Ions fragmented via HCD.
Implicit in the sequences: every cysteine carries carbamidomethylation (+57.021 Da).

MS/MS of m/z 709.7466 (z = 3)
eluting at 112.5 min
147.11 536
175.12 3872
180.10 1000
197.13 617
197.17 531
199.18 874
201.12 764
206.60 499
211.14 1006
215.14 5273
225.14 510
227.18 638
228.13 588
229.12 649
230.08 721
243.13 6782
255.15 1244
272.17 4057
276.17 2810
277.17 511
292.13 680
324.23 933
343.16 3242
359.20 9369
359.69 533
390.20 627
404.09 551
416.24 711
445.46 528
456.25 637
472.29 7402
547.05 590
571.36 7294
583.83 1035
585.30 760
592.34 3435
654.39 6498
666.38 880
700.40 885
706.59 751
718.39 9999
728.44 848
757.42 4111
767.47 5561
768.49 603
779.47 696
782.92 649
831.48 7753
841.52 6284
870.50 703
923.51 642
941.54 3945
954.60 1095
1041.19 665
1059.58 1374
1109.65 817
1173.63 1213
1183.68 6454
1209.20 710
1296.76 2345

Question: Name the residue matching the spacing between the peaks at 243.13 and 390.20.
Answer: The step is 147.07; phenylalanine (F) has residue mass 147.07 and matches it.

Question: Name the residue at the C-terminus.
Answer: Arginine, symbol R.

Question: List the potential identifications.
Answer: LEFKPLLLNDLLM[Oxidation]VLSPR
Reliability: 99%

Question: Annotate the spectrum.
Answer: 718.39 -> y(6); 359.20 -> y(3); 831.48 -> y(7); 472.29 -> y(4); 571.36 -> y(5); 243.13 -> b(2); 654.39 -> y(6)-CH4SO; 1183.68 -> b(10); 841.52 -> b(7); 767.47 -> y(7)-CH4SO; 215.14 -> a(2); 272.17 -> y(2); 175.12 -> y(1); 592.34 -> b(10)(2+); 343.16 -> int LND; 276.17 -> int FK; 1296.76 -> b(11); 1059.58 -> y(9); 255.15 -> y(2)-NH3; 1173.63 -> y(10); 954.60 -> b(8); 583.83 -> b(10)-NH3(2+); 211.14 -> int PL; 324.23 -> int PLL; 700.40 -> y(12)(2+); 666.38 -> int PLLLND; 199.18 -> int LL-CO; 201.12 -> int LS; 230.08 -> int ND; 416.24 -> y(7)(2+); 229.12 -> int DL; 227.18 -> int LL; 456.25 -> int LLND; 390.20 -> b(3); 228.13 -> y(4)-NH3(2+)

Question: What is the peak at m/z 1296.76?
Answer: At m/z 1296.76: b(11), corresponding to the first 11 residues (LEFKPLLLNDL), charge 1+.

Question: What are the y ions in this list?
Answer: y1, y2, y3, y4, y5, y6, y7, y9, y10 and y12.

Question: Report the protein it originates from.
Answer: Clathrin heavy chain 1 (CLTC, Q00610), residues 1412 to 1429.

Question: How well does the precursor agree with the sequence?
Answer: The m/z should be 709.7464 in theory, so the error is +0.3 ppm.